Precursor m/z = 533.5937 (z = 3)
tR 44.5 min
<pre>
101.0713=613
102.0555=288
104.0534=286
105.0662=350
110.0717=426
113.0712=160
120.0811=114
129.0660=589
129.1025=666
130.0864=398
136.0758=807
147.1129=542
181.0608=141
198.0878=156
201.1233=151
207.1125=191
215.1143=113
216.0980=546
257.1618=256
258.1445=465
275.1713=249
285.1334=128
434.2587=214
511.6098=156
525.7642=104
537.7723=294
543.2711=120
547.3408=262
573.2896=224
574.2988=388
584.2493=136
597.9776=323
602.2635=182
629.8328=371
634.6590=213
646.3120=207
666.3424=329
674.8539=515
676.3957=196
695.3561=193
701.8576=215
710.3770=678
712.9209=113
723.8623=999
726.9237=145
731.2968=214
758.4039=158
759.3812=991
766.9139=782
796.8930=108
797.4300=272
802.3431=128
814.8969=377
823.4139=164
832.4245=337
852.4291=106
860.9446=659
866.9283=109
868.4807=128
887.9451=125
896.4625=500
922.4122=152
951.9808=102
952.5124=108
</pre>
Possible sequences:
1. HFSETEASYIMRK [secure]
Calculated monoisotopic mass: 1597.7559 Da | Error: +2.1 ppm | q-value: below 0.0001 | From protein: Ribosomal protein S6 kinase alpha-5 (Rps6ka5, Q8C050) | Residues: 579-591 | Organism: Mus musculus | Measured neutral mass: 1597.759 Da
Fragment matches: y1+ (147.11) | y3+ (434.26) | y4+ (547.34) | y6+ (797.43) | y7+ (868.48) | b2+ (285.13) | b5+ (602.26) | b6+ (731.30) | b7+ (802.34) | y1-H2O+ (129.10) | y1-NH3+ (130.09) | b5-H2O+ (584.25) | imm. E (102.06) | imm. M (104.05) | imm. H (110.07) | imm. F (120.08) | imm. Y (136.08)

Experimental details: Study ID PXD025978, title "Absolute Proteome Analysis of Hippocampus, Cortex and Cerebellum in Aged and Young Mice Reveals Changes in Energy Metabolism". This one is from Mus musculus. Experimental condition: strain: C57BL/10J; extract: SDS lysate, MED FASP LysC and trypsin digest. Protease for the digest: trypsin. The instrument in this experiment was Q Exactive HF; ions were fragmented by HCD.